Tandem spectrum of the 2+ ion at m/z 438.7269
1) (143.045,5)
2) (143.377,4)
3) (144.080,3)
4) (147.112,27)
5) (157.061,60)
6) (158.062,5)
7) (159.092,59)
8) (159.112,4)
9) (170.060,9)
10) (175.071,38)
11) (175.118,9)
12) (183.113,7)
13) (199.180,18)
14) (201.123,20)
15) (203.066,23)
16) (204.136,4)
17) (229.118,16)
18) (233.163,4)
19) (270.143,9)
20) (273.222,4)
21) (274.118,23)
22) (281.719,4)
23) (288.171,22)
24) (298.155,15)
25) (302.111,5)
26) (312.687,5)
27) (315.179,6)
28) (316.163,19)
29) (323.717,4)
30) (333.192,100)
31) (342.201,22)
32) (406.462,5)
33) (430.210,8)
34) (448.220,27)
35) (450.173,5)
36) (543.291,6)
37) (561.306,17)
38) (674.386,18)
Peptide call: SDLLDWK (99%)
Monoisotopic mass: 875.4389 Da
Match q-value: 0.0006
From protein: Glycogen [starch] synthase (MMYC01_201455, A0A175WCW0)
Position in protein: 585-591
Order not shown by the fragments: S1-D2
Ions assigned: 333.192: y_2, 159.092: imm(W), 175.071: a_2, 147.112: y_1, 448.220: y_3, 203.066: b_2, 274.118: int DW-CO, 342.201: int DLL, 201.123: int DL-CO, 316.163: y_2-NH3, 674.386: y_5, 561.306: y_4, 229.118: int DL, 430.210: precursor-NH3^2, 315.179: y_2-H2O, 543.291: y_4-H2O, 302.111: int DW

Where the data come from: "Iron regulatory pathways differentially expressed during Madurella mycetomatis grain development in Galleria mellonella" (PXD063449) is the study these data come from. The sample was obtained from Madurella mycetomatis. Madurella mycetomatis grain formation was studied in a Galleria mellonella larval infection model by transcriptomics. Sample conditions: strain: MM55; material: mycelia; treatment: iron limitation; time: 7 days; medium: iron-deplete yeast nitrogen base with glucose and glutamine, pH 6.5; extract: SDS lysate, FASP tryptic digest. Digested with trypsin. Tandem mass spectra were obtained on Q Exactive by means of HCD fragmentation.